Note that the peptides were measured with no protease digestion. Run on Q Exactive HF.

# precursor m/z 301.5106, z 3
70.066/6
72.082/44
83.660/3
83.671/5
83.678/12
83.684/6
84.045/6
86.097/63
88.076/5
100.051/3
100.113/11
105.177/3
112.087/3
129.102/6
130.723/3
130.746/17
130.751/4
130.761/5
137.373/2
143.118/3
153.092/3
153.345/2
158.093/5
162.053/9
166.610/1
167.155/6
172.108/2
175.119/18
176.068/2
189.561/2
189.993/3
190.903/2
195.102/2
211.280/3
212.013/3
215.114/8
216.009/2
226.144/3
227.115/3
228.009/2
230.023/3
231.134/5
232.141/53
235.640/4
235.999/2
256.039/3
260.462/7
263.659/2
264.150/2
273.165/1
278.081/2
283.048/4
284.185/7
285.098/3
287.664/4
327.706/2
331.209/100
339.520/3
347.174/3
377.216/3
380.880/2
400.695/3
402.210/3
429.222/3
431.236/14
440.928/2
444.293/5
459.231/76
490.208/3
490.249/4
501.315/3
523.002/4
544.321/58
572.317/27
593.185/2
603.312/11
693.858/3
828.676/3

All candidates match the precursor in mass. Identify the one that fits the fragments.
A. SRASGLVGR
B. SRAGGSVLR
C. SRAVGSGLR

SRASGLVGR, option A. Count of matched b and y ions: 9 for A, 4 for B and 2 for C.

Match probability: 0.99
Ions assigned:
72.082 → Imm-V
86.097 → Imm-L/I
112.087 → Imm-R-NH3
158.093 → b3 2+
175.119 → y1
215.114 → y2-NH3
227.115 → b2-NH3
232.141 → y2
331.209 → y3
402.210 → b4
431.236 → a5
444.293 → y4
459.231 → b5
501.315 → y5
544.321 → a6
572.317 → b6